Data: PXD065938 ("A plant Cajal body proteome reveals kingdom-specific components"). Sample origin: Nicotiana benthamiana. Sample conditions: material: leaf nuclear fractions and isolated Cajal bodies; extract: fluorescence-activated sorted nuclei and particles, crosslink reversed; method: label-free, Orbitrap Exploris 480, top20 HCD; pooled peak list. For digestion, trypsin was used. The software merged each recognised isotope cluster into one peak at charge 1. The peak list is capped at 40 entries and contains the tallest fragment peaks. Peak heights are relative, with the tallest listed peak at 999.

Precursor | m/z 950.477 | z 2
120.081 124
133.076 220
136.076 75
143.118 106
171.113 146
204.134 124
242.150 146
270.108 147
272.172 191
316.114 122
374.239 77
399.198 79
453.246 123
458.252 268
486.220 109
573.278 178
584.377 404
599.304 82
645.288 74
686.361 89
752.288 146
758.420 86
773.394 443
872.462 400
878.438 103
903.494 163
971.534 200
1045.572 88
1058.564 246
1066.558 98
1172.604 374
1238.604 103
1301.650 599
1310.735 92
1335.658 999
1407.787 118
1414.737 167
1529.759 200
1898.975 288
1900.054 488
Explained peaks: y2 272.172, y3 458.252, y4 573.278, y5 686.361, y6 773.394, y7 872.462, y8 971.534, y9 1058.564, y10 1172.604, y11 1301.650, y12 1414.737, y13 1529.759, b2 171.113, b3 242.150, b5 486.220, b6 599.304, a2 143.118, AED internal 316.114
Call: GLAEDIENSVVSIDWPR
Posterior probability: 99%
Mods: none | Chemical formula: C83H130N22O29 | Monoisotopic mass: 1898.9374 Da | Explained intensity: 49% | Bonds covered: 14 of 16 | Order not fixed by the main ion series: G1-L2, P16-R17